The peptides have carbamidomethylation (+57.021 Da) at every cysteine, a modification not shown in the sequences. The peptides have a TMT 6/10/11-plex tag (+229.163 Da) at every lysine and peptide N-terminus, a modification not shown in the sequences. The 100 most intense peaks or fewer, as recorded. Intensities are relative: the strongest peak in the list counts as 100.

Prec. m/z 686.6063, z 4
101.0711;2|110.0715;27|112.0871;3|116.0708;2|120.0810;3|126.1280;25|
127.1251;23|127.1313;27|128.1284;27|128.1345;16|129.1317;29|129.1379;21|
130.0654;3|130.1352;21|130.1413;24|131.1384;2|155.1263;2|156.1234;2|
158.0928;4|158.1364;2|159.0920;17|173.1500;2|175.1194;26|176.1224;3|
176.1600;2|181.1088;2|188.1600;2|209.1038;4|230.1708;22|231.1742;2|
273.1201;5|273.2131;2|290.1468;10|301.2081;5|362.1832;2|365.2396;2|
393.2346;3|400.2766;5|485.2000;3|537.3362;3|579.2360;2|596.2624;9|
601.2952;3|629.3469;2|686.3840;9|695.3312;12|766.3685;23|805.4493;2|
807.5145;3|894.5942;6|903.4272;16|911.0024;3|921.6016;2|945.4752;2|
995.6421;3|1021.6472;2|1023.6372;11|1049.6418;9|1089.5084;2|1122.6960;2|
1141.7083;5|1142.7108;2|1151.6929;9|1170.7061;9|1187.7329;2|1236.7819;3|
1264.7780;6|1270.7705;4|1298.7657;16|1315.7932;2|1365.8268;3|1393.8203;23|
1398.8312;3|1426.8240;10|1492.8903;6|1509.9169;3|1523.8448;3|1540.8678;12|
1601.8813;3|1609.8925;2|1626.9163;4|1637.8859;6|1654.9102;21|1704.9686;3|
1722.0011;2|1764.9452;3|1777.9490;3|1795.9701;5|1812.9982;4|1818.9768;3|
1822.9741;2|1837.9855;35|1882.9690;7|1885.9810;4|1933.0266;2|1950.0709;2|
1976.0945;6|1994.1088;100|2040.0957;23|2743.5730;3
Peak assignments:
175.1194: y1
596.2624: y5
695.3312: y6
766.3685: y7
903.4272: y8
1089.5084: y9
301.2081: b1
400.2766: b2
537.3362: b3
894.5942: b4
1023.6372: b5
1170.7061: b6
1298.7657: b7
1426.8240: b8
1540.8678: b9
1654.9102: b10
158.0928: y1-NH3
362.1832: y3-NH3
579.2360: y5-NH3
1523.8448: b9-NH3
1637.8859: b10-NH3
1822.9741: b11-H2O
273.2131: a1
995.6421: a5
1142.7108: a6
1270.7705: a7
1398.8312: a8
1626.9163: a10
101.0711: imm Q
110.0715: imm H
112.0871: imm R-NH3
120.0810: imm F
159.0920: imm W
230.1708: tag ion
126.1280: reporter
127.1251: reporter
127.1313: reporter
128.1284: reporter
128.1345: reporter
129.1317: reporter
129.1379: reporter
130.1352: reporter
130.1413: reporter
131.1384: reporter
176.1224: y1 isotope
231.1742: tag ion isotope
Assignment: AVHKEFQQNNWHAVGCGFR (confident, 99%)
Formula: C117[13C]8H185N35[15N]2O31S
Calculated mass: 2742.3967 Da
Error: -0.2 ppm
Intensity explained: 59%
Bond coverage: 15 of 18
From protein: Methionine adenosyltransferase 2 subunit beta (MAT2B, Q9NZL9)
Protein positions: 43-61
Taxon: Homo sapiens
Neutral mass: 2742.396 Da

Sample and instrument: Sample from Homo sapiens. Sample details: strain: iPSC line with NKX2-1 GFP and SFTPC tdTomato reporters; material: iPSC-derived alveolar epithelial type 2 cells; genotype: doxycycline-inducible KRAS G12D in AAVS1; extract: whole proteome; tmt mix: doxycycline vs vehicle. Protein cleavage by trypsin. Measured on Q Exactive HF-X. The software merged each recognised isotope cluster into one peak at charge 1.